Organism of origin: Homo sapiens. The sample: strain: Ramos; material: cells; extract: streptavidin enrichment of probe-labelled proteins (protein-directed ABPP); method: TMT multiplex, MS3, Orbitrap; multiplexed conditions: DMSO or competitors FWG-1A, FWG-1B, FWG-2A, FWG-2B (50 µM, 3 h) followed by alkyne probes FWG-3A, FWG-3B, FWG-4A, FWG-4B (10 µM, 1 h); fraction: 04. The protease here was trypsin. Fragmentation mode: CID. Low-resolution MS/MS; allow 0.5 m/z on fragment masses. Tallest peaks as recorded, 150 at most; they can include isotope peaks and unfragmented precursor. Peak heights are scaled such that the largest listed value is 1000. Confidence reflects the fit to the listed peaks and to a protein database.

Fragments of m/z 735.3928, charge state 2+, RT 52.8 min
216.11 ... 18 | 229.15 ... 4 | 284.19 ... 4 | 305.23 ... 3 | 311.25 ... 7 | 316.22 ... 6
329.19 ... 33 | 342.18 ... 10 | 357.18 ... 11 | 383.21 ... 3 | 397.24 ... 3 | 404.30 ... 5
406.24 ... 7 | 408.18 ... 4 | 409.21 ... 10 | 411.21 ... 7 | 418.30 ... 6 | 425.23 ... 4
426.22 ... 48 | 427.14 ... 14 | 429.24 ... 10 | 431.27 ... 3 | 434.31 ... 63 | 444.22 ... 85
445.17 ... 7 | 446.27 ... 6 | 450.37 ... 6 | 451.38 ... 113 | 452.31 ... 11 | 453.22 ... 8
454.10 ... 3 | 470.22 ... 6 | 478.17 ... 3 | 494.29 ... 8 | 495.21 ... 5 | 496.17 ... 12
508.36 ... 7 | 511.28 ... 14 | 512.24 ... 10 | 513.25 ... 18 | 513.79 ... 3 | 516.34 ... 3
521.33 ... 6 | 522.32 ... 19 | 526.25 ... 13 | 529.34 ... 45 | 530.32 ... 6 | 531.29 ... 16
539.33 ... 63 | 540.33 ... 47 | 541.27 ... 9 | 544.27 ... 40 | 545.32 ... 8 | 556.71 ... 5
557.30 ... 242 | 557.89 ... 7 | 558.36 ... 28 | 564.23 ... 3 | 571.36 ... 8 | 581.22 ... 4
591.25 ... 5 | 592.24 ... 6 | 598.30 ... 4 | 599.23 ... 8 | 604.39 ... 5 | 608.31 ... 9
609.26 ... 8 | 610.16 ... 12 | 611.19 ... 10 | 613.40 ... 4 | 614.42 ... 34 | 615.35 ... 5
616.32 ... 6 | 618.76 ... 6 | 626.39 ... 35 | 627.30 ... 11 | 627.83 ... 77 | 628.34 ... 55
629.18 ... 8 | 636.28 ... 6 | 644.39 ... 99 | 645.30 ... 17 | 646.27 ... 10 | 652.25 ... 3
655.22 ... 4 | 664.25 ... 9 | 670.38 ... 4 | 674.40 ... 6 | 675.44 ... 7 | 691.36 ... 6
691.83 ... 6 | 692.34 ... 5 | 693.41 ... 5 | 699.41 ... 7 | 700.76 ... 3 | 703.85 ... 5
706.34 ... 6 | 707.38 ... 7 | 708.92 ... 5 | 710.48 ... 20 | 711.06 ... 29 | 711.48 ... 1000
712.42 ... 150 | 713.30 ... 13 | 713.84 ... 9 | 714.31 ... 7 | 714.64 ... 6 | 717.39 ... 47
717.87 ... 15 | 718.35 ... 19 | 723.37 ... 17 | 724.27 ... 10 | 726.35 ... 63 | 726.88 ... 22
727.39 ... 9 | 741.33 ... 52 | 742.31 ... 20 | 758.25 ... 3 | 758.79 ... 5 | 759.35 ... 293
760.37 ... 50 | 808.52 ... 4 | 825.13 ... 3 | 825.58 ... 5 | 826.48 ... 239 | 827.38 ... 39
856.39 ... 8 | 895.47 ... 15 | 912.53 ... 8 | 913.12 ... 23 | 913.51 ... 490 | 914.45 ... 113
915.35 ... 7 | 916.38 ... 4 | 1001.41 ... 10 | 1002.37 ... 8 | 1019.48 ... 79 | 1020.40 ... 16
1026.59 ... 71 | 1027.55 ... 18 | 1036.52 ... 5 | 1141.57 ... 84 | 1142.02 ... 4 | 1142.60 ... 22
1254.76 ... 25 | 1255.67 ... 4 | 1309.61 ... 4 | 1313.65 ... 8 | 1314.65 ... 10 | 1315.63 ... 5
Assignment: SQLDISDPYK(+304.21) (0.99)
Calculated monoisotopic mass: 1468.7734 Da; Precursor error: -1.6 ppm; Intensity explained: 77%; Bonds covered: 8 of 9; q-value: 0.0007; Protein: Interferon regulatory factor 4 (IRF4, Q15306); Order not fixed by the main ion series: S1-Q2
Labelled peaks: y1 451.38; y2 614.42; y3 711.48; y4 826.48; y5 913.51; y6 1026.59; y7 1141.57; y8 1254.76; y8^2 627.83; b3 329.19; b4 444.22; b5 557.30; b6 644.39; b7 759.35; b9 1019.48; y1-NH3 434.31; b4-H2O 426.22; b5-H2O 539.33; b6-H2O 626.39; b7-H2O 741.33; a5 529.34; p-H2O^2 726.35; b4-H2O iso1 427.14; b4 iso1 445.17; y1 iso1 452.31; y2 iso1 615.35; b6 iso1 645.30; y3 iso1 712.42; b7 iso1 760.37; y4 iso1 827.38; y5 iso1 914.45; b9 iso1 1020.40; y6 iso1 1027.55; y8 iso1 1255.67